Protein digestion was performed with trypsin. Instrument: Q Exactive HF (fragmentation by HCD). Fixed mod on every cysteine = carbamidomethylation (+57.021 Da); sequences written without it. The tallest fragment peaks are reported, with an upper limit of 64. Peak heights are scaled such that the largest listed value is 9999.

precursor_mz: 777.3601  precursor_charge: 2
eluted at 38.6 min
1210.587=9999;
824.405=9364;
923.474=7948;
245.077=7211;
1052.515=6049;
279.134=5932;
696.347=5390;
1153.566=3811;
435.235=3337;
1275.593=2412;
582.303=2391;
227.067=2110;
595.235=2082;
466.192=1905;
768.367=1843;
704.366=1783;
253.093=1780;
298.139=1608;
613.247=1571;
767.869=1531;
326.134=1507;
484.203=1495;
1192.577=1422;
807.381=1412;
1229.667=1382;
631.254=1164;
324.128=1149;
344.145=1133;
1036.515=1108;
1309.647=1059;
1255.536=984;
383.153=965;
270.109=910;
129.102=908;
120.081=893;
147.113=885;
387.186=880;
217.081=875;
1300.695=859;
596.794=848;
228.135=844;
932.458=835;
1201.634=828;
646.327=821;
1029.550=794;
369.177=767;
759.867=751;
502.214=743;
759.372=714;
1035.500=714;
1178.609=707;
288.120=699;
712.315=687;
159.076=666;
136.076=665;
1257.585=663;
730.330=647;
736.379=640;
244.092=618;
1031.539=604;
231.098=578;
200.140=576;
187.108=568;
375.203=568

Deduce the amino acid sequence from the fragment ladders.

The precursor, m/z 777.3601 with charge state 2+, has neutral mass 1552.706 Da.

y ladder, starting at 19.018 for water plus a proton, read from the C-terminus:
y2 279.134: +260.116 = a gap that could be L/I + M(+15.99), or P + Y
y3 435.235: +156.101 = R
y4 582.303: +147.068 = F
y5 696.347: +114.044 = N
y6 824.405: +128.058 = Q
y7 923.474: +99.069 = V
y8 1052.515: +129.041 = E
y9 1153.566: +101.051 = T
y10 1210.587: +57.021 = G
y11 1309.647: +99.060 = V
How far from the last y ion to MH+? 244.07 = a gap that could be D + E

Start at 1.007 (a proton) and follow the b series from the N-terminus:
b2 245.077: +244.070 = a gap that could be D + E, or M(+15.99) + P
b3 344.145: +99.068 = V
b5 502.214: +158.069 = a gap that could be A + S, or G + T
b6 631.254: +129.040 = E
b7 730.330: +99.076 = V
b? 1275.593: +545.263 = a stretch of undetermined residues
From: last b ion; to: whole peptide (MH+ - H2O); difference: 260.11 = a gap that could be L/I + M(+15.99), or P + Y

So far the sequence reads [244.070 Da]VGTEVQNFR[260.116 Da], with masses in place of the unread parts.

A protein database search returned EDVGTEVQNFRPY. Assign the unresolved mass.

ED accounts for the 244.070 gap (calc. 244.070).
PY accounts for the 260.116 gap (calc. 260.116).
The whole peptide comes to 1552.716 Da, against 1552.706 measured.

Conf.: 90%
Annotated peaks: y10 at 1210.59, y6 at 824.41, y7 at 923.47, b2 at 245.08, y8 at 1052.52, y2 at 279.13, y5 at 696.35, y9 at 1153.57, y3 at 435.24, b11 at 1275.59, y4 at 582.30, b2-H2O at 227.07, precursor-H2O++ at 768.37, b6-H2O at 613.25, b3-H2O at 326.13, b5-H2O at 484.20, y10-H2O at 1192.58, y6-NH3 at 807.38, b6 at 631.25, b3 at 344.15, y11 at 1309.65, b4-H2O at 383.15, int GTE-H2O at 270.11, immonium F at 120.08, int VGTE at 387.19, a2 at 217.08, y10-H2O++ at 596.79, int VQ at 228.14, y11-H2O++ at 646.33, b5 at 502.21, int GTE at 288.12, b7-H2O at 712.32, int GT at 159.08, immonium Y at 136.08, b11-H2O at 1257.59, b7 at 730.33, int TE at 231.10, int VQ-CO at 200.14